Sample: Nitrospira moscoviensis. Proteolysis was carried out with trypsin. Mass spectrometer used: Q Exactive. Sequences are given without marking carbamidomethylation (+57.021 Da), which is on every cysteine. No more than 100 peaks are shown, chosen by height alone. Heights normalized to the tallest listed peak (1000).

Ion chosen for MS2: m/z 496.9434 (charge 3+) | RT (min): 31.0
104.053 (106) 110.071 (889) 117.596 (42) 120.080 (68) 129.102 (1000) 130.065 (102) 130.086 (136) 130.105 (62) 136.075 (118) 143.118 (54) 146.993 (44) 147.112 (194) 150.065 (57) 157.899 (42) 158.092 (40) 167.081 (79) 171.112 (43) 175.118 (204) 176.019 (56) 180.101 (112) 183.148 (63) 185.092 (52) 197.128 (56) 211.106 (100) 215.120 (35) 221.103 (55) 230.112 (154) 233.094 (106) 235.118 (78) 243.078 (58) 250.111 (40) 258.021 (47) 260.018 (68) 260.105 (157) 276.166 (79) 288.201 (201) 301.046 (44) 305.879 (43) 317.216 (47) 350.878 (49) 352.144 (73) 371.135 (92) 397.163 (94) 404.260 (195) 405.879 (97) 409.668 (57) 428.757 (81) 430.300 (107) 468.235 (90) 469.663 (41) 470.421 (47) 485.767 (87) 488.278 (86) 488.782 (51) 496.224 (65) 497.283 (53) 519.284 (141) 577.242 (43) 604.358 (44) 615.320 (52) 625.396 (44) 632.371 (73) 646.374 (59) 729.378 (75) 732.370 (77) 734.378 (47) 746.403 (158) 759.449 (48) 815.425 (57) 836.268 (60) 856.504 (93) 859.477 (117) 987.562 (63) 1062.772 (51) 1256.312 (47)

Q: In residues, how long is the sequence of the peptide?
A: 12 residues.

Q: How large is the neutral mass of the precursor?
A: Multiplying (m/z − 1.00728) by 3 gives a neutral mass of 1487.808 Da.

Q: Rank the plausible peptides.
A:
  LKEMQLNLDKTR 98%

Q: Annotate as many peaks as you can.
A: 175.118 (y1); 276.166 (y2); 404.260 (y3); 519.284 (y4); 632.371 (y5); 746.403 (y6); 987.562 (y8); 485.767 (b8^2); 158.092 (y1-NH3); 729.378 (y6-NH3); 615.320 (y10-H2O^2); 104.053 (M immonium)
Likely also present: HPLTDIGLK/2 at m/z 497.29, with 147.112 (y1); 235.118 (b2); 317.216 (y3); 430.300 (y4); 646.374 (y6); 734.378 (b7); 856.504 (y8)